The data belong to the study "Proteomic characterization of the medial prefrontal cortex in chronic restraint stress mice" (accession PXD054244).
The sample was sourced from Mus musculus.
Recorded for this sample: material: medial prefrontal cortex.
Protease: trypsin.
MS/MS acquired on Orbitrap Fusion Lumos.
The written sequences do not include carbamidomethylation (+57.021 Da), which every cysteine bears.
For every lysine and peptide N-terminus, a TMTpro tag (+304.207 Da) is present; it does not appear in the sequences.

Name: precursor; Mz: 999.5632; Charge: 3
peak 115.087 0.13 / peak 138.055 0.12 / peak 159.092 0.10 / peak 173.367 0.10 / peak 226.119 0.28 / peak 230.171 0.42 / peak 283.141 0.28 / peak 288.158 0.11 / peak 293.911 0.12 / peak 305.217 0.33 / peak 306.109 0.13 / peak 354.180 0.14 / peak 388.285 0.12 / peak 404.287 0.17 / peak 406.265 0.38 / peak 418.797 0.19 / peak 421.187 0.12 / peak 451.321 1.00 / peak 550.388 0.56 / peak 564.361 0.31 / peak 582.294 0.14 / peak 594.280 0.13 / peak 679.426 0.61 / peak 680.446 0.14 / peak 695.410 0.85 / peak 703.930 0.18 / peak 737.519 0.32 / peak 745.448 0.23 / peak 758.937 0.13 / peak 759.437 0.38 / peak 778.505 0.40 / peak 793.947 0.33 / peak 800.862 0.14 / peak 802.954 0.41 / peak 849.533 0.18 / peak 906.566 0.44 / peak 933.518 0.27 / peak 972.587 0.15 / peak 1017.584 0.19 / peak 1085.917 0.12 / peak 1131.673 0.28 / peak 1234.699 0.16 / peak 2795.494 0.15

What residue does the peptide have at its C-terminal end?
K, that is, lysine.

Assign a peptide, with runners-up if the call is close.
KVYQFDQSFNPQGAVEVK
Probability: 99%
Also possible: n/a

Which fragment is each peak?
- int(PQ), 226.119
- int(PQG), 283.141
- cleaved tag, 305.217
- int(PQGA), 354.180
- b2++, 418.797
- y1, 451.321
- y2, 550.388
- b4++, 564.361
- int(PQGAVE), 582.294
- y3, 679.426
- b6++, 695.410
- b1, 737.519
- b7++, 759.437
- y4, 778.505
- b8-H2O++, 793.947
- b8++, 802.954
- y5, 849.533
- y6, 906.566
- b10++, 933.518
- y7-NH3, 1017.584
- y8, 1131.673

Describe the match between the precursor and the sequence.
The calculated m/z equals 999.5602; accordingly, the error equals +3.0 ppm.

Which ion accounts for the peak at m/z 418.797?
The ion b2++ accounts for m/z 418.797: the first 2 residues (KV), charge 2+.